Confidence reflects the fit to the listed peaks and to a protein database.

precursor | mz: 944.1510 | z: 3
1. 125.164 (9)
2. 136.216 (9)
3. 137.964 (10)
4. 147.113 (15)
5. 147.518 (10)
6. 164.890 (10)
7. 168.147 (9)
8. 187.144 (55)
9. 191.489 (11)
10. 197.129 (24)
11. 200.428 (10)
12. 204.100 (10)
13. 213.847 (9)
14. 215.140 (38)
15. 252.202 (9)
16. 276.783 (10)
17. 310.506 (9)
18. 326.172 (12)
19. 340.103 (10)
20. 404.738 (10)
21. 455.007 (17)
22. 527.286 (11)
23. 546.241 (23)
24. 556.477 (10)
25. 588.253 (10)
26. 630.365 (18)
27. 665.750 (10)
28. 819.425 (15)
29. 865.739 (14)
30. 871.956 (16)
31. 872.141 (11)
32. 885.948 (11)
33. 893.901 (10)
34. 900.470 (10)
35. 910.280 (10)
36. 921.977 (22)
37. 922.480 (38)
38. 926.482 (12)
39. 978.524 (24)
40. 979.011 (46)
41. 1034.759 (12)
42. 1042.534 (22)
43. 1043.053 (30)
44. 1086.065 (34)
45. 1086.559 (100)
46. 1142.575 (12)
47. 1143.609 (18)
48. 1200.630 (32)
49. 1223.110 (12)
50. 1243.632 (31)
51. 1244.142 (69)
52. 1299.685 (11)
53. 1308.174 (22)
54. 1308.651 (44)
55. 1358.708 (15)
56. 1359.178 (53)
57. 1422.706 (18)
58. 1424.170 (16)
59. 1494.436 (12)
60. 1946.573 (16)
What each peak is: y1+ = 147.113, y3++ = 187.144, b2-H2O+ = 197.129, b2+ = 215.140, b3-H2O+ = 326.172, b5+ = 546.241, y5+ = 630.365, b17++ = 885.948, y17++ = 921.977, y17++ isotope = 922.480, y18++ = 978.524, y19++ = 1042.534, y20++ = 1086.065, y20++ isotope = 1086.559, b11-NH3+ = 1142.575, y23++ = 1243.632, y23++ isotope = 1244.142, y24++ = 1308.174
Assignment: ITESDLSQLTASIRAPSGNEEPC[Carbamidomethyl]LLK picked at isotope +1 [outside chance, 35%]; or ITESDLSQLTASIRAPSGN[Deamidated]EEPC[Carbamidomethyl]LLK [outside chance, 30%]; or ITESDLSQ[Deamidated]LTASIRAPSGNEEPC[Carbamidomethyl]LLK [outside chance, 20%]
Protein match: Filamin-C (FLNC, Q14315)
Taxon: Homo sapiens
Neutral mass: 2829.431 Da (M+1 peak)

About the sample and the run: Sample from Homo sapiens. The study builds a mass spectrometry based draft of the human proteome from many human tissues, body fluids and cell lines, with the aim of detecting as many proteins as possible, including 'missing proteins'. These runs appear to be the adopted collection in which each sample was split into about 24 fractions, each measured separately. Digestion: trypsin. MS/MS fragmentation: HCD.